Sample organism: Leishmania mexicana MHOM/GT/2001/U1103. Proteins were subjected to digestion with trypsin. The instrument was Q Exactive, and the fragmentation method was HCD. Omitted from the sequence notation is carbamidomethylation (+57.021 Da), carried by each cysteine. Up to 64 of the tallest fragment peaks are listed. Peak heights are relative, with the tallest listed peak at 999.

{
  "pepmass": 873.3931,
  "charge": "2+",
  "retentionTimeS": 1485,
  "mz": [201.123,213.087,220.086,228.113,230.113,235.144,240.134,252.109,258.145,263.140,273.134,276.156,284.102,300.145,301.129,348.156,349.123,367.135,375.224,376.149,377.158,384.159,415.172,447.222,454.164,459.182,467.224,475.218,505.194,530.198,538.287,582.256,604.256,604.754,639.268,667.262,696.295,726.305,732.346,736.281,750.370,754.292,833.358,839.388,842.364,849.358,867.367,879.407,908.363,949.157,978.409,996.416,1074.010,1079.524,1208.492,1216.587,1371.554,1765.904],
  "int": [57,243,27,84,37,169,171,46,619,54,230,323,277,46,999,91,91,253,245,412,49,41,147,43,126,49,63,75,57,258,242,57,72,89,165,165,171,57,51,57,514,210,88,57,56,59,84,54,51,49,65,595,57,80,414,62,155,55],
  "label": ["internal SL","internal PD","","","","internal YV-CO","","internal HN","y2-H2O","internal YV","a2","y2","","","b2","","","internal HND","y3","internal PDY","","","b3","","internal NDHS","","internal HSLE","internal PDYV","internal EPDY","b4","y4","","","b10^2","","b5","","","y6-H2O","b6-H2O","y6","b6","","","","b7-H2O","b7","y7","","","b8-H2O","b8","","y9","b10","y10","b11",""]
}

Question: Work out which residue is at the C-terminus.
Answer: Lysine, i.e. K.

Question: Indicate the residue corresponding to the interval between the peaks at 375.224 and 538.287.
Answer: Gap: 163.063 | Match: tyrosine (Y) | Residue mass: 163.063

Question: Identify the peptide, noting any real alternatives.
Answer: YHNDHSLEPDYVEK
Match confidence: 99%

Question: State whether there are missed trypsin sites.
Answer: No site was missed.

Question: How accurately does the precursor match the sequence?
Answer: Using the theoretical m/z of 873.3919, one obtains an error of +1.4 ppm.

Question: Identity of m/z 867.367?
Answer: The ion b7 accounts for m/z 867.367: the first 7 residues (YHNDHSL), charge 1+.